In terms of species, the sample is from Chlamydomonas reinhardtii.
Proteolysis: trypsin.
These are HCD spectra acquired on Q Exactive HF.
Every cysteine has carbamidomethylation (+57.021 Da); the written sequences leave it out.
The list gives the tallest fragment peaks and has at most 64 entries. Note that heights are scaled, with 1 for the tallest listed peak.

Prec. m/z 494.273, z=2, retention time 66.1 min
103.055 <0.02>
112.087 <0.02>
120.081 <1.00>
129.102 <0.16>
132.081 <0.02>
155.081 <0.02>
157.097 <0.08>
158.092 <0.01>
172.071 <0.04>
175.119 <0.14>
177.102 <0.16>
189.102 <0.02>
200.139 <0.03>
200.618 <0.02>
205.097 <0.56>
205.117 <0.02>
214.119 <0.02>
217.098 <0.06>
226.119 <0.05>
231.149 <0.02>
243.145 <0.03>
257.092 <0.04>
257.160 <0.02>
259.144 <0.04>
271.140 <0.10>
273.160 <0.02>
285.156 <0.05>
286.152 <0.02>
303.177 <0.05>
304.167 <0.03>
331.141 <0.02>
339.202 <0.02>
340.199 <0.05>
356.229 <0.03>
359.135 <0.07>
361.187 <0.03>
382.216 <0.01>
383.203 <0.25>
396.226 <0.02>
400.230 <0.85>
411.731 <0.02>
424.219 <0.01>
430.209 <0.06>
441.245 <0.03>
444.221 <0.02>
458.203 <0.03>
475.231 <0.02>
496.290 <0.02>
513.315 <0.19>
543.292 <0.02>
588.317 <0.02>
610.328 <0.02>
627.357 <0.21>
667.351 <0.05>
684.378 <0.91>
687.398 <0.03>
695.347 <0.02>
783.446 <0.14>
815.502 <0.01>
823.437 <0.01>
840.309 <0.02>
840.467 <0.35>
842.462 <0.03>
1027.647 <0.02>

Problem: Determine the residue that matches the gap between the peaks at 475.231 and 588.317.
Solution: The gap equals 113.086 and corresponds to leucine or isoleucine (L/I), which has a residue mass of 113.084.

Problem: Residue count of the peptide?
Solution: Residues: 10.

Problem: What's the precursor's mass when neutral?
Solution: 986.531 Da, calculated as (m/z − 1.00728) × 2.

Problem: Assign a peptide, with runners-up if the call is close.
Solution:
1. FGVGNLPGAR (99%)

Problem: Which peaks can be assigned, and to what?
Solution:
imm. R-NH3 112.087
imm. F 120.081
GV-CO internal 129.102
PG internal 155.081
GV internal 157.097
y1-NH3 158.092
GN internal 172.071
y1 175.119
a2 177.102
b2 205.097
GVG internal 214.119
PGA internal 226.119
y5^2 257.160
VGN internal 271.140
GNL internal 285.156
b3-H2O 286.152
y3 303.177
b3 304.167
LPGA internal 339.202
b4 361.187
y4-H2O 382.216
y4-NH3 383.203
y4 400.230
b5-NH3 458.203
b5 475.231
y5-NH3 496.290
y5 513.315
b6 588.317
y6-NH3 610.328
y6 627.357
b7-H2O 667.351
y7 684.378
y8 783.446
y9-NH3 823.437
y9 840.467